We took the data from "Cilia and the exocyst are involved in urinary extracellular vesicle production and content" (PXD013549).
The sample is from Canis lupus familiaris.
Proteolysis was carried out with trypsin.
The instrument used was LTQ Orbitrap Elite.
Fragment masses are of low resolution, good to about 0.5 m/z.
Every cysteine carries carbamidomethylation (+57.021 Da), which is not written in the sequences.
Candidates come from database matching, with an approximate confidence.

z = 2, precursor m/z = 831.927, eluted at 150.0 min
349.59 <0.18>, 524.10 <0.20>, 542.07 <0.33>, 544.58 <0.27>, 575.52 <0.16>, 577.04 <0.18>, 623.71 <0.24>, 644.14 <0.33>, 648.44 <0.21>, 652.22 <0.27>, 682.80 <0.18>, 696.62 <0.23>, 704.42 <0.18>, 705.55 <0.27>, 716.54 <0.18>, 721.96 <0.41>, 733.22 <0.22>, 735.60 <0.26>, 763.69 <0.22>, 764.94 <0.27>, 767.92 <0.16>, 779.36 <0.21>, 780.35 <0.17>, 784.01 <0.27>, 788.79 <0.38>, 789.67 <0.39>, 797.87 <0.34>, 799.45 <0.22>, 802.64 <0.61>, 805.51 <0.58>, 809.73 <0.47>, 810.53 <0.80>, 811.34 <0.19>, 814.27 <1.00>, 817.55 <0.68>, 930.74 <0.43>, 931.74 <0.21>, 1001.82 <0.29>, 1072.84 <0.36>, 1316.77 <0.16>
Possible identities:
* GMGTDEAAIIEILSSR: 0.99
Mods: none | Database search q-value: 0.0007 | Order not shown by the fragments: G1-T4, D5-E6, I12-R16
Peak annotations:
349.59 <0.18> <unknown>, 524.10 <0.20> <unknown>, 542.07 <0.33> <unknown>, 544.58 <0.27> <unknown>, 575.52 <0.16> <y_5>, 577.04 <0.18> <unknown>, 623.71 <0.24> <unknown>, 644.14 <0.33> <unknown>, 648.44 <0.21> <unknown>, 652.22 <0.27> <unknown>, 682.80 <0.18> <unknown>, 696.62 <0.23> <unknown>, 704.42 <0.18> <y_6>, 705.55 <0.27> <unknown>, 716.54 <0.18> <unknown>, 721.96 <0.41> <unknown>, 733.22 <0.22> <b_8>, 735.60 <0.26> <unknown>, 763.69 <0.22> <unknown>, 764.94 <0.27> <unknown>, 767.92 <0.16> <unknown>, 779.36 <0.21> <unknown>, 780.35 <0.17> <unknown>, 784.01 <0.27> <unknown>, 788.79 <0.38> <unknown>, 789.67 <0.39> <unknown>, 797.87 <0.34> <unknown>, 799.45 <0.22> <unknown>, 802.64 <0.61> <unknown>, 805.51 <0.58> <unknown>, 809.73 <0.47> <unknown>, 810.53 <0.80> <unknown>, 811.34 <0.19> <unknown>, 814.27 <1.00> <unknown>, 817.55 <0.68> <y_7>, 930.74 <0.43> <y_8>, 931.74 <0.21> <y_8 M+1>, 1001.82 <0.29> <y_9>, 1072.84 <0.36> <y_10>, 1316.77 <0.16> <y_12>